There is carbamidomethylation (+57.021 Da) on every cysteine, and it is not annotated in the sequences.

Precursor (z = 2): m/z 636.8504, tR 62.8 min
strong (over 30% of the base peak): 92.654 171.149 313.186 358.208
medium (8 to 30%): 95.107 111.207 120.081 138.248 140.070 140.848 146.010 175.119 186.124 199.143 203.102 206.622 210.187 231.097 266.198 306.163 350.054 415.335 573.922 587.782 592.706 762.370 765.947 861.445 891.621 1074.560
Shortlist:
* VVNVVQFEPNK	99%
Molecular formula: C58H93N15O17; Monoisotopic mass: 1271.6874 Da; Precursor error: -0.9 ppm; Matched intensity: 35%; Cleavages seen: 5 of 10; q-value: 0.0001; From protein: Glycine--tRNA ligase (GARS1, A0A671WF47); Protein positions: 500-510; Observed mass: 1271.686 Da; Order not fixed by the main ion series: Q6-E8, P9-K11
Marked peaks:
imm. F	120.081
a2	171.149
b2	199.143
b3	313.186
y3	358.208
y6	762.370
y7	861.445
y9	1074.560

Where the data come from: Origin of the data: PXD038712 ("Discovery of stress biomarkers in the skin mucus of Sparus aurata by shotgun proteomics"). Sample from Sparus aurata. Sample conditions: material: skin mucus; treatment: hypoxia. Digested with trypsin. The experiment used Q Exactive as its mass spectrometer.